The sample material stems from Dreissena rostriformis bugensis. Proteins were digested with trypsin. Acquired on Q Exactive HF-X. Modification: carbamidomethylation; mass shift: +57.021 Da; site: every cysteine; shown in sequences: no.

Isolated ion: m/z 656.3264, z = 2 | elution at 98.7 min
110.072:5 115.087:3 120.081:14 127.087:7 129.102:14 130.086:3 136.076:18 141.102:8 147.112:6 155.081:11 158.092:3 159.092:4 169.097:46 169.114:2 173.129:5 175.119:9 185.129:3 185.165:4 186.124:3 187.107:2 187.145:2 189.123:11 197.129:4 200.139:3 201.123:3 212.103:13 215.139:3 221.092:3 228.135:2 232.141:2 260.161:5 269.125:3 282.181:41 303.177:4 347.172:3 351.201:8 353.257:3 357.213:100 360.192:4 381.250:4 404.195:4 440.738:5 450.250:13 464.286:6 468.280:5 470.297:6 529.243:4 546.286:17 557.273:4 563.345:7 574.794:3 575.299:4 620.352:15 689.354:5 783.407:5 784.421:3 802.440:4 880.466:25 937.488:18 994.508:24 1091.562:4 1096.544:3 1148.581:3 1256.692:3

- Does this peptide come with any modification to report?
  None.

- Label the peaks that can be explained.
  y8 at 880.466 | y10 at 994.508 | y9 at 937.488 | Y immonium at 136.076 | y11^2 at 546.286 | y6 at 620.352 | F immonium at 120.081 | int(GPG) at 212.103 | y4 at 450.250 | y1 at 175.119 | y7 at 783.407 | y8^2 at 440.738 | y3 at 303.177 | y11 at 1091.562 | y12^2+i at 575.299 | b6 at 529.243 | int(GPGG) at 269.125 | y12^2 at 574.794 | y12 at 1148.581 | b2 at 221.092 | y1-NH3 at 158.092 | y2 at 232.141

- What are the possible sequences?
  1. YGPGGPYGLFAGR 99%